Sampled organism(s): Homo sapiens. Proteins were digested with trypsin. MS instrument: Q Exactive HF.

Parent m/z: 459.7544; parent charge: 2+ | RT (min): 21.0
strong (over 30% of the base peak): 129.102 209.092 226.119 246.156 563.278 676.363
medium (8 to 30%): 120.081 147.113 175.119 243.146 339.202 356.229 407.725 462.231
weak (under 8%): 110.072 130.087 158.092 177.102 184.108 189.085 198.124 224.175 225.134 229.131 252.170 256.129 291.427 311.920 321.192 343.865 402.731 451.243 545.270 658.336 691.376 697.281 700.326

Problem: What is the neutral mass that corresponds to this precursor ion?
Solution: The neutral mass is 917.494 Da, from (m/z − 1.00728) × 2.

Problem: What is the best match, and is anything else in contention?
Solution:
1. NKLTSEAR - almost certain, 99%

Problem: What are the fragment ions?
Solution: y1-NH3 (158.092); y1 (175.119); TS internal (189.085); b2-H2O (225.134); b2-NH3 (226.119); y2-NH3 (229.131); b2 (243.146); y2 (246.156); b3-NH3 (339.202); b3 (356.229); y7++ (402.731); precursor-NH3++ (451.243); y4 (462.231); y5-H2O (545.270); y5 (563.278); y6 (676.363)